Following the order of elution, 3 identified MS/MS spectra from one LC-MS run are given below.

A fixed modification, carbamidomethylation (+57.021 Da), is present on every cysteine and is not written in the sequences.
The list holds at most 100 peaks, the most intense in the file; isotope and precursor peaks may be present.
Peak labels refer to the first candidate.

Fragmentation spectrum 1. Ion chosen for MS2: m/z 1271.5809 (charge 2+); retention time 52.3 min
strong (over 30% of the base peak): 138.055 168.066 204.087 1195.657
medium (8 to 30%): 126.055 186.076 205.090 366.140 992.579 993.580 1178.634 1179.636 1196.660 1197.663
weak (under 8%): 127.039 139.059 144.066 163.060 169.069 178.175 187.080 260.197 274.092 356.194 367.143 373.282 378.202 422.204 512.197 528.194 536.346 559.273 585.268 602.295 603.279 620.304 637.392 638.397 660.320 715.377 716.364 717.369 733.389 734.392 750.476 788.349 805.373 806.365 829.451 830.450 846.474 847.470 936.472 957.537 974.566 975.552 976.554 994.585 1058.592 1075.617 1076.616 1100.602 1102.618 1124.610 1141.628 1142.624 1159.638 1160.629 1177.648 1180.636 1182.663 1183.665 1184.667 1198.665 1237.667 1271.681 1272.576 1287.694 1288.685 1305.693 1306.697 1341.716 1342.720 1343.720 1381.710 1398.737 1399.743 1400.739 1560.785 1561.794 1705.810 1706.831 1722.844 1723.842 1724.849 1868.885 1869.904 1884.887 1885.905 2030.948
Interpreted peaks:
m/z 138.055: HexNAc fragment oxonium
m/z 139.059: HexNAc fragment oxonium isotope
m/z 144.066: HexNAc fragment oxonium
m/z 168.066: HexNAc-2H2O oxonium
m/z 169.069: HexNAc-2H2O oxonium isotope
m/z 186.076: HexNAc-H2O oxonium
m/z 187.080: HexNAc-H2O oxonium isotope
m/z 204.087: HexNAc oxonium
m/z 205.090: HexNAc oxonium isotope
m/z 260.197: y2
m/z 356.194: b3
m/z 366.140: HexHexNAc oxonium
m/z 367.143: HexHexNAc oxonium isotope
m/z 373.282: y3
m/z 378.202: ITY internal
m/z 512.197: HexHexNAcFuc oxonium
m/z 528.194: Hex2HexNAc oxonium
m/z 536.346: y4
m/z 602.295: b5-H2O
m/z 603.279: b5-NH3
m/z 620.304: b5
m/z 637.392: y5
m/z 638.397: y5 isotope
m/z 715.377: b6-H2O
m/z 716.364: b6-NH3
m/z 717.369: b6-NH3 isotope
m/z 733.389: b6
m/z 734.392: b6 isotope
m/z 750.476: y6
m/z 829.451: b7-NH3
m/z 830.450: b7-NH3 isotope
m/z 846.474: b7
m/z 847.470: b7 isotope
m/z 992.579: Y0
m/z 993.580: Y0 isotope
m/z 994.585: Y0 2nd isotope
m/z 1195.657: Y1
m/z 1196.660: Y1 isotope
m/z 1197.663: Y1 2nd isotope
m/z 1198.665: Y1 3rd isotope
m/z 1341.716: Y1+Fuc
m/z 1342.720: Y1+Fuc isotope
m/z 1343.720: Y1+Fuc 2nd isotope
m/z 1398.737: Y2
m/z 1399.743: Y2 isotope
m/z 1400.739: Y2 2nd isotope
m/z 1560.785: Y3
m/z 1561.794: Y3 isotope
m/z 1722.844: Y4
m/z 1723.842: Y4 isotope
m/z 1724.849: Y4 2nd isotope
m/z 1884.887: Y5
m/z 1885.905: Y5 isotope
Peptide: QNITYLLK plus an N-glycan near 1550 Da; its composition is open
How sure: 90%

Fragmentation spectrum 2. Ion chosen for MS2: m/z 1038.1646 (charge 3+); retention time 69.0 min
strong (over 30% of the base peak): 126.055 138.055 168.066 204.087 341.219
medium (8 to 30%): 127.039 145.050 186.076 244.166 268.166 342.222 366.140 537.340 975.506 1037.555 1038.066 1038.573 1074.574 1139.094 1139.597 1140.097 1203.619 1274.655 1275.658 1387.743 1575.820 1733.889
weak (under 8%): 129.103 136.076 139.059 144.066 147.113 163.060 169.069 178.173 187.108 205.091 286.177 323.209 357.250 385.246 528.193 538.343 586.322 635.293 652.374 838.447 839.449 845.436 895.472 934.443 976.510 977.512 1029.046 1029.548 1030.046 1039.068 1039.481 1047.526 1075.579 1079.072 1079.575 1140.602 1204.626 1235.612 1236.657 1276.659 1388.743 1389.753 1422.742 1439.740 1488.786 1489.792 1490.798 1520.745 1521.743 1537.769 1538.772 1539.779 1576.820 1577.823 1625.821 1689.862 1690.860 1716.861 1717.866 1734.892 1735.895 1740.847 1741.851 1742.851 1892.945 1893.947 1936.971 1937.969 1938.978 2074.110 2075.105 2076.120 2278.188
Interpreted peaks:
m/z 129.103: y1-H2O
m/z 138.055: HexNAc fragment oxonium
m/z 139.059: HexNAc fragment oxonium isotope
m/z 144.066: HexNAc fragment oxonium
m/z 147.113: y1
m/z 168.066: HexNAc-2H2O oxonium
m/z 169.069: HexNAc-2H2O oxonium isotope
m/z 186.076: HexNAc-H2O oxonium
m/z 187.108: b2
m/z 204.087: HexNAc oxonium
m/z 205.091: HexNAc oxonium isotope
m/z 244.166: y2
m/z 268.166: b3-H2O
m/z 286.177: b3
m/z 323.209: y3-H2O
m/z 341.219: y3
m/z 342.222: y3 isotope
m/z 357.250: a4
m/z 366.140: HexHexNAc oxonium
m/z 385.246: b4
m/z 528.193: Hex2HexNAc oxonium
m/z 537.340: y5
m/z 538.343: y5 isotope
m/z 586.322: b6
m/z 652.374: y6
m/z 838.447: y7
m/z 839.449: y7 isotope
m/z 845.436: y15++
m/z 975.506: y8
m/z 976.510: y8 isotope
m/z 977.512: y8 2nd isotope
m/z 1074.574: y9
m/z 1075.579: y9 isotope
m/z 1139.094: Y1++
m/z 1139.597: Y1++ isotope
m/z 1140.097: Y1++ 2nd isotope
m/z 1140.602: Y1++ 3rd isotope
m/z 1203.619: y10
m/z 1204.626: y10 isotope
m/z 1236.657: b12
m/z 1274.655: y11
m/z 1275.658: y11 isotope
m/z 1276.659: y11 2nd isotope
m/z 1387.743: y12
m/z 1388.743: y12 isotope
m/z 1389.753: y12 2nd isotope
m/z 1422.742: b13
m/z 1488.786: y13
m/z 1489.792: y13 isotope
m/z 1490.798: y13 2nd isotope
m/z 1520.745: b14-NH3
m/z 1521.743: b14-NH3 isotope
m/z 1537.769: b14
m/z 1538.772: b14 isotope
m/z 1539.779: b14 2nd isotope
m/z 1575.820: y14
m/z 1576.820: y14 isotope
m/z 1577.823: y14 2nd isotope
m/z 1689.862: y15
m/z 1690.860: y15 isotope
m/z 1716.861: b16-NH3
m/z 1717.866: b16-NH3 isotope
m/z 1733.889: b16
m/z 1734.892: b16 isotope
m/z 1735.895: b16 2nd isotope
m/z 2074.110: Y0
m/z 2075.105: Y0 isotope
m/z 2076.120: Y0 2nd isotope
Peptide: VSVVNSTLAEVHWDPVPPK carrying about 1038 Da of N-glycan of unsettled composition
How sure: 90%

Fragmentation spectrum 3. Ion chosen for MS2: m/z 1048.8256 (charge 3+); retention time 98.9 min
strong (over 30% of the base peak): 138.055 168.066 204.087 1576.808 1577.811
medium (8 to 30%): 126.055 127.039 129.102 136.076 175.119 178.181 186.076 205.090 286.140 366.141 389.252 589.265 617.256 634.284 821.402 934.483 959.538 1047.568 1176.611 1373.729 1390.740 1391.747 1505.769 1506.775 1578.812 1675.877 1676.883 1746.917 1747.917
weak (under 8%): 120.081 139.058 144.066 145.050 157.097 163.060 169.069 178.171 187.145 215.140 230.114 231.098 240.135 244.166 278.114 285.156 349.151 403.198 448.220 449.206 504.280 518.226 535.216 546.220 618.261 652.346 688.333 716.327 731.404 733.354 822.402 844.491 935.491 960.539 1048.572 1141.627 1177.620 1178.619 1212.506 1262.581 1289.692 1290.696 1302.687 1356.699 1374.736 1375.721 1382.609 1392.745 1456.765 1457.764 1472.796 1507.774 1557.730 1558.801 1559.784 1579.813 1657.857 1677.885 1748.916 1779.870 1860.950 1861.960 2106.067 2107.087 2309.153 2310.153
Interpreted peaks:
m/z 129.102: a2
m/z 136.076: imm Y
m/z 138.055: HexNAc fragment oxonium
m/z 139.058: HexNAc fragment oxonium isotope
m/z 144.066: HexNAc fragment oxonium
m/z 157.097: b2
m/z 168.066: HexNAc-2H2O oxonium
m/z 169.069: HexNAc-2H2O oxonium isotope
m/z 175.119: y1
m/z 186.076: HexNAc-H2O oxonium
m/z 187.145: TL-CO internal
m/z 204.087: HexNAc oxonium
m/z 205.090: HexNAc oxonium isotope
m/z 215.140: TL internal
m/z 278.114: YN internal
m/z 285.156: NAV internal
m/z 286.140: b3
m/z 349.151: YNA internal
m/z 366.141: HexHexNAc oxonium
m/z 389.252: y3
m/z 448.220: YNAV internal
m/z 449.206: b4
m/z 504.280: y4
m/z 546.220: b5-NH3
m/z 617.256: b6-NH3
m/z 618.261: b6-NH3 isotope
m/z 634.284: b6
m/z 716.327: b7-NH3
m/z 731.404: y6
m/z 733.354: b7
m/z 844.491: y7
m/z 1262.581: b12
m/z 1302.687: y11
m/z 1356.699: y12-NH3
m/z 1373.729: y12
m/z 1374.736: y12 isotope
m/z 1472.796: y13
m/z 1657.857: y15
m/z 2106.067: Y0
m/z 2107.087: Y0 isotope
m/z 2309.153: Y1
m/z 2310.153: Y1 isotope
Peptide: VGEYNAVADTLEIINDTIR, glycosylated (about 1038 Da of glycan, composition uncertain)
How sure: 90%

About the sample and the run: Sample details: organism: Mus musculus; material: brain; treatment: hexosaminidase. The peptides result from digestion with trypsin. MS/MS on Orbitrap Fusion Lumos, fragmentation by HCD.